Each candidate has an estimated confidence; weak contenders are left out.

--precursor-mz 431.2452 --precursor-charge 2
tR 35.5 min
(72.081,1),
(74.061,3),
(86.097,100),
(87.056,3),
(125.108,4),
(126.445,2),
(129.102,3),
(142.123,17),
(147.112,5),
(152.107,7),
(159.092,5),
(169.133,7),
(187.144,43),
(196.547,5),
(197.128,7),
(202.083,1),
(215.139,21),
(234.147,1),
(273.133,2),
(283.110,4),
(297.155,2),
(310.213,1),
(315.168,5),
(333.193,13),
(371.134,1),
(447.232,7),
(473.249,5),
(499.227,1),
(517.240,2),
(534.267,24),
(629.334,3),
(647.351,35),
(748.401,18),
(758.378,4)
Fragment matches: y1 +K at 147.112, y2 +W at 333.193, y3 +N at 447.232, y4 +S at 534.267, y5 +L at 647.351, y6 +T at 748.401, b2 +LT at 215.139, y1-H2O at 129.102, y4-NH3 at 517.240, y5-H2O at 629.334, b2-H2O at 197.128, b3-H2O at 310.213, a2 at 187.144, int(SN) at 202.083, int(LSN-H2O) at 297.155, int(LSN) at 315.168, immonium T at 74.061, immonium L/I at 86.097, immonium N at 87.056, immonium W at 159.092
Rank 1: LTLSNWK (very strong, 99%)
Monoisotopic mass: 860.4756 Da; Intensity explained: 83%; Organism: Sordaria macrospora; Observed mass: 860.476 Da; Residues the ladder does not order: none

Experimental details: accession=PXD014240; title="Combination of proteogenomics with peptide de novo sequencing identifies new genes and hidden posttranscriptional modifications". organism=Sordaria macrospora. Sample details: strain: R19027 (wild type); genotype: wild type; genome: PRJNA391581; material: mycelium; time: 7 days; medium: BMM liquid medium; method: trypsin digestion, pH 8. Protein digestion was performed with trypsin.